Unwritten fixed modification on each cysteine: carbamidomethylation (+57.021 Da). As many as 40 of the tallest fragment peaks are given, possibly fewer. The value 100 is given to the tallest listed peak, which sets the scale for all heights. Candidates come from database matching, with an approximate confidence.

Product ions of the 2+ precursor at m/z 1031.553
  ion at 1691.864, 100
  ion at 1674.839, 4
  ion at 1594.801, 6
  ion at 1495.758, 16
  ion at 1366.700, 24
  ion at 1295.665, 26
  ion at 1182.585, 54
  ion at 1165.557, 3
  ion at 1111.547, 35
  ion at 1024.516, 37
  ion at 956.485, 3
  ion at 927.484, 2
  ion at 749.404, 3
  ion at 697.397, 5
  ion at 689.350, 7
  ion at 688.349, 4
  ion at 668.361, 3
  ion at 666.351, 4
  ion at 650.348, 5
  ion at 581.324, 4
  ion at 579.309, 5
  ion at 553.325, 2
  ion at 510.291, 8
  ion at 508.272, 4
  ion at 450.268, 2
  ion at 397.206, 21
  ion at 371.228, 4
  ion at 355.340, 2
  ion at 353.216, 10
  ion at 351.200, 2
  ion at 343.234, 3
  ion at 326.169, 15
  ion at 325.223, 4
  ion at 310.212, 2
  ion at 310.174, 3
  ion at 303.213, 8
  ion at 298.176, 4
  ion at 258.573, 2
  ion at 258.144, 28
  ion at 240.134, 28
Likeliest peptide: AVSLPVEAIASPFNSFEKR
Confidence: high
Not ruled out: none close
Formula: C94H148N24O28
Intensity explained: 89%
Backbone bonds with an ion: 11 of 18
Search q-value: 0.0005
From protein: Proline--tRNA ligase (proS, B1XP53)
Observed mass: 2061.091 Da
Order taken from the database: A1-S3, P12-N14, S15-E17, K18-R19
Labelled peaks:
  ion at 1691.864, 100 [y15]
  ion at 1674.839, 4 [y15-NH3]
  ion at 1594.801, 6 [y14]
  ion at 1495.758, 16 [y13]
  ion at 1366.700, 24 [y12]
  ion at 1295.665, 26 [y11]
  ion at 1182.585, 54 [y10]
  ion at 1165.557, 3 [y10-NH3]
  ion at 1111.547, 35 [y9]
  ion at 1024.516, 37 [y8]
  ion at 956.485, 3 [none]
  ion at 927.484, 2 [none]
  ion at 749.404, 3 [none]
  ion at 697.397, 5 [none]
  ion at 689.350, 7 [none]
  ion at 688.349, 4 [none]
  ion at 668.361, 3 [none]
  ion at 666.351, 4 [y5]
  ion at 650.348, 5 [none]
  ion at 581.324, 4 [internal PVEAIA]
  ion at 579.309, 5 [none]
  ion at 553.325, 2 [none]
  ion at 510.291, 8 [internal PVEAI]
  ion at 508.272, 4 [none]
  ion at 450.268, 2 [b5-H2O]
  ion at 397.206, 21 [internal PVEA]
  ion at 371.228, 4 [b4]
  ion at 355.340, 2 [none]
  ion at 353.216, 10 [b4-H2O]
  ion at 351.200, 2 [none]
  ion at 343.234, 3 [a4]
  ion at 326.169, 15 [internal PVE]
  ion at 325.223, 4 [none]
  ion at 310.212, 2 [internal LPV]
  ion at 310.174, 3 [none]
  ion at 303.213, 8 [y2]
  ion at 298.176, 4 [internal SLP]
  ion at 258.573, 2 [none]
  ion at 258.144, 28 [b3]
  ion at 240.134, 28 [b3-H2O]

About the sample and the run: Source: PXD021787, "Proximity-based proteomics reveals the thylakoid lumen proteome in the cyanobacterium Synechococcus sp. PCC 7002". The study covers Synechococcus sp. and Picosynechococcus sp. PCC 7002. The sample: strain: PCC 7002; material: cells; medium: A+ medium, 37 °C, continuous light; treatment: biotin-phenol 2.5 mM 30 min then H2O2 10 mM 1 min (APEX2 labelling); extract: streptavidin enrichment of biotinylated proteins, on-bead trypsin digest. The peptides come from proteins digested with trypsin. Instrument used: Q Exactive HF-X. The software merged each recognised isotope cluster into one peak at charge 1.